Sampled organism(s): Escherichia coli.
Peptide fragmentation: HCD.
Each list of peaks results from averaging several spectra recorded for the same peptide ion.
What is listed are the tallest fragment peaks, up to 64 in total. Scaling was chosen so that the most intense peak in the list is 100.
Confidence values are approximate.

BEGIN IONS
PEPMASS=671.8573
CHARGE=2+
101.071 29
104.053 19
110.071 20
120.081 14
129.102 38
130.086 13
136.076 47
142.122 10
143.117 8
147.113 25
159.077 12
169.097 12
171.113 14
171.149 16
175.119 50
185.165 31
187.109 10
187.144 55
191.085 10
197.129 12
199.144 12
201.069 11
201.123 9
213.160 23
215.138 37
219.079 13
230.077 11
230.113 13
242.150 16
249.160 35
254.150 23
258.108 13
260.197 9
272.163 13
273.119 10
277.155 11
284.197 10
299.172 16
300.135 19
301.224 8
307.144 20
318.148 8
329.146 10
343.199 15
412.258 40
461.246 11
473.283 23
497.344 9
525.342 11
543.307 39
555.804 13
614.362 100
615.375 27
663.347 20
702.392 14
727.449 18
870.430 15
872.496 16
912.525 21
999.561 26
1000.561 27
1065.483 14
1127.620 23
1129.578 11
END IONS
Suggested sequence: AADILRDDLANR 90%
Residues whose order the peaks leave open: A1-D3, I4-D8, L9-N11
Fragment annotation: y(1) = 175.119, y(4) = 473.283, y(9)++ = 543.307, b(3) = 258.108, b(8) = 870.430, a(3) = 230.113, p-NH3++ = 663.347